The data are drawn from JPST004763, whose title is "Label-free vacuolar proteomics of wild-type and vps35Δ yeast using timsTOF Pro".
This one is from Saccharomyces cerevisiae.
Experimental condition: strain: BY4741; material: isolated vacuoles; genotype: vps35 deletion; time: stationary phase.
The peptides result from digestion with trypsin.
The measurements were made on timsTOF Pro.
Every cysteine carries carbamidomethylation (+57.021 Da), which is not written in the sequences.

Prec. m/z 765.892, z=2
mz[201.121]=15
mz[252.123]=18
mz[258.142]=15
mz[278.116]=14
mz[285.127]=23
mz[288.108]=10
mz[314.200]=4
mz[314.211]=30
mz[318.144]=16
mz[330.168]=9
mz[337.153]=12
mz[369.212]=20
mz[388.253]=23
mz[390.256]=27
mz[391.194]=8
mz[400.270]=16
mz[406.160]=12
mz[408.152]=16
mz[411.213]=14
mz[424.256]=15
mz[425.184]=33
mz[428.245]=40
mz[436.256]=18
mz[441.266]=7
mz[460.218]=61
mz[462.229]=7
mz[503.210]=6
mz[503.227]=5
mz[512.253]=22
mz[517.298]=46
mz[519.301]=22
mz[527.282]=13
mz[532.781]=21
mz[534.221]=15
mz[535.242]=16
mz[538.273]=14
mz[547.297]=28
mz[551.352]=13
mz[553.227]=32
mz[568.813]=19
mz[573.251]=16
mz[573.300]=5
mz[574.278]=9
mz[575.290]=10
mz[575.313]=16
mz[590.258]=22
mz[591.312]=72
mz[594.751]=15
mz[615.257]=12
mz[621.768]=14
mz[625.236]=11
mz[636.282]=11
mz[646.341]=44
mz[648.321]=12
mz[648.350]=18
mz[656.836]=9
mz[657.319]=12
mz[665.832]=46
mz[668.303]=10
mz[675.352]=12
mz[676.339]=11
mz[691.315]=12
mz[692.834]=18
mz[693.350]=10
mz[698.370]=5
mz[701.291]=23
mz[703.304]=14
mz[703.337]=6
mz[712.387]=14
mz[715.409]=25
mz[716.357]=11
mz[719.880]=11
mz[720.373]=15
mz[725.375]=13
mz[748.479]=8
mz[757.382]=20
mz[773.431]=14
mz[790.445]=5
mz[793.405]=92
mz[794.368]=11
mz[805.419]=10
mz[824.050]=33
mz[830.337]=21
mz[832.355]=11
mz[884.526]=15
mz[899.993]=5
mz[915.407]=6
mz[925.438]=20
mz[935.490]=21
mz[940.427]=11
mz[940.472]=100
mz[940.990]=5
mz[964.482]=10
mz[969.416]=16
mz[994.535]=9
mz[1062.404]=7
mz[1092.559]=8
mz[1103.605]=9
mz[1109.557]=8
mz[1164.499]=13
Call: SIINYFFEELQK
Confidence: very strong, 99%
Modifications: none | Matched intensity: 36% | Backbone bonds with an ion: 8 of 11 | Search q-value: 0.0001 | From protein: Nuclear cap-binding protein complex subunit 1 (STO1, P34160) | Residues the ladder does not order: S1-I2, L10-K12
Assignments:
  201.121 b2
  258.142 y2-17
  314.211 b3
  388.253 y3
  391.194 INY internal
  406.160 FEE internal
  428.245 b4
  462.229 y7-17(2+)
  517.298 y4
  553.227 FFEE internal
  573.300 b5-18
  574.278 b5-17
  591.312 b5
  646.341 y5
  656.836 y10-18(2+)
  657.319 y10-17(2+)
  665.832 y10(2+)
  720.373 b6-18
  757.382 precursor-17(2+)
  793.405 y6
  940.472 y7